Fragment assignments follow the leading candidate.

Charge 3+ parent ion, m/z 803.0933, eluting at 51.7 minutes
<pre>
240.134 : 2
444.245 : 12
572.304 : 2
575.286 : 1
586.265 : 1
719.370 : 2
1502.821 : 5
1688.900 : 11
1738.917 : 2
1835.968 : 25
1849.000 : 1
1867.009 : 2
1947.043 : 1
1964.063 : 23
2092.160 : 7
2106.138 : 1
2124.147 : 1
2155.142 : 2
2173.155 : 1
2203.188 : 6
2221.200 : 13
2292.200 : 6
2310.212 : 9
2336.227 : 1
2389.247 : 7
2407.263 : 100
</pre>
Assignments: 1502.821 -> y12, 1688.900 -> y13, 1835.968 -> y14, 1964.063 -> y15, 2092.160 -> y16, 2221.200 -> y17, 2336.227 -> y18, 572.304 -> b5, 719.370 -> b6, 2155.142 -> b17, 2292.200 -> b18, 1947.043 -> y15-NH3, 2203.188 -> y17-H2O, 2407.263 -> p
Peptide candidates:
* ADEKKFWGKYLYEIARRHP [0.99]
Modified residues: none | Calculated monoisotopic mass: 2406.2597 Da | Precursor error: -0.7 ppm | Matched intensity: 83% | Backbone bonds with an ion: 9 of 18 | From protein: Albumin (ALB, P02769) | Position in protein: 152-170 | Taxon: Bos taurus

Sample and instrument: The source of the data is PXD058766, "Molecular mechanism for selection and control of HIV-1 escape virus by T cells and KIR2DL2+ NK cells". Species listed for the study: Homo sapiens and Human immunodeficiency virus 1. The sample: strain: CD4.221-C*12:02; material: B lymphoblastoid cells; treatment: HIV-1 NL4-3 PolV472A infection; genotype: virus Pol V472A mutant; time: 3 days post infection; extract: HLA class I peptides (W6/32 immunoprecipitation); fraction: even fraction pool. Protease digestion: not performed. Note that the instrument was Q Exactive HF.